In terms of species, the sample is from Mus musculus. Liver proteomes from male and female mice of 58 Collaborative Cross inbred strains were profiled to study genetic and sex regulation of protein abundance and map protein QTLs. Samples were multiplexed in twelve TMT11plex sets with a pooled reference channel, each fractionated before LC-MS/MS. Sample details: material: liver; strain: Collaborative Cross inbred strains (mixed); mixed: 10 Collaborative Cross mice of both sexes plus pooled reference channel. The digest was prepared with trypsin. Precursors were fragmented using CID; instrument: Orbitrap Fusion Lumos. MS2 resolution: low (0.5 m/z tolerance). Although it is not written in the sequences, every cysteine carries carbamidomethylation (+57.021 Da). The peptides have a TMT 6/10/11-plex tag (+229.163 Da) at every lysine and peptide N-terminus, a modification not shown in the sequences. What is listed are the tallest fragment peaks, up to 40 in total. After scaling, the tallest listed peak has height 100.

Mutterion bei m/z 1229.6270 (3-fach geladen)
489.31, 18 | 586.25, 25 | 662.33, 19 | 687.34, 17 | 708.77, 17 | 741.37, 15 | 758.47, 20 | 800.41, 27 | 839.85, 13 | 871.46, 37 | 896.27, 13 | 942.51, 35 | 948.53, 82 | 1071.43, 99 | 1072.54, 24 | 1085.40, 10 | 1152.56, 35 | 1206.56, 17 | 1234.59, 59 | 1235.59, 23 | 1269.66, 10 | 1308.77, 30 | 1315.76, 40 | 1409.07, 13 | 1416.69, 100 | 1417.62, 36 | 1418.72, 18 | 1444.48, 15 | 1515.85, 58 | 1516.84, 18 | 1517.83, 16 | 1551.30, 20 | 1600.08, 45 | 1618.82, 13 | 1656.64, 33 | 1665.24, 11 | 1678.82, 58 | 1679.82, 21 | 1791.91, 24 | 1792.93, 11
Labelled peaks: 489.31: y2 +IK; 741.37: y4 +HD; 1152.56: y8; 1315.76: y9 +Y; 1416.69: y10 +T; 708.77: y10++; 1515.85: y11 +V; 758.47: y11++; 1678.82: y12 +Y; 839.85: y12++; 1791.91: y13 +L; 1085.40: y16++ +TNY; 1308.77: y20++; 1444.48: y23++ +AAE; 1551.30: y25++ +TL; 1665.24: y27++ +ID; 586.25: b3 +QID; 687.34: b4 +T; 800.41: b5 +L; 871.46: b6 +A; 942.51: b7 +A; 1071.43: b8 +E; 1234.59: b9 +Y; 1618.82: b13; 948.53: b15++ +NY; 1600.08: b26++; 1656.64: b27++ +I; 1206.56: a9; 1409.07: b23++ or y22++; 1072.54: b8 isotope; 1235.59: b9 isotope; 1417.62: y10 isotope; 1516.84: y11 isotope; 1679.82: y12 isotope; 1792.93: y13 isotope
First choice: QIDTLAAEYPSVTNYLYVTYN(-nh3)GQEHDIK
Est. probability: 65%
Other contenders: anything else - 35%
Observed mass: 3685.859 Da